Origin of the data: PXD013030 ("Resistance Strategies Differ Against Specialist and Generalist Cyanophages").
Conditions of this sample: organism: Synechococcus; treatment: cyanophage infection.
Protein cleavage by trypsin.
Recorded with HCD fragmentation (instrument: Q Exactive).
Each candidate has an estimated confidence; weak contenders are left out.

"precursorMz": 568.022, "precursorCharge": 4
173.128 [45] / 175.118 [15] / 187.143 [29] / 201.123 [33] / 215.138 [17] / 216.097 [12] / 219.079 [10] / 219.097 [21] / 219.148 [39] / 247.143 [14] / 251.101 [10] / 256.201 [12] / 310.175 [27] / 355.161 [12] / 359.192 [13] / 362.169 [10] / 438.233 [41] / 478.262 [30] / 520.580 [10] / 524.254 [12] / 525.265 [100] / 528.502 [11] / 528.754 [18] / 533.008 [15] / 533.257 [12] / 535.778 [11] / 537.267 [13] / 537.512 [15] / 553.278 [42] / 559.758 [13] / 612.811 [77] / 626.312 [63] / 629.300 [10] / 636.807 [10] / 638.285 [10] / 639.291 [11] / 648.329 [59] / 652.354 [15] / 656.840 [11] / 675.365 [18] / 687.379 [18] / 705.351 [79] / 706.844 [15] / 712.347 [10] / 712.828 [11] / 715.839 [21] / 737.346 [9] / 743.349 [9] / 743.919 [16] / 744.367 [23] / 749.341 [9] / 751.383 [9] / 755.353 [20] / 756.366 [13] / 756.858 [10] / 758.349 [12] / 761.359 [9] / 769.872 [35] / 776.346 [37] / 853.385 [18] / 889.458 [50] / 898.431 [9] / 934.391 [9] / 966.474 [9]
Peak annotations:
310.18  y2+ +YK
438.23  y4+ +GA
525.27  y5+ +S
626.31  y6+ +T
755.35  y7+ +E
756.86  y14++
737.35  y7-H2O+
Likeliest peptide: [+57.0215]-AMPGMLVFRPGDANETSGAYK
Conf.: 0.20
Also possible: AMPGM[+57.0215]LVFRPGDANETSGAYK, 0.05
The fragments leave the site open.
Precursor neutral mass: 2268.059 Da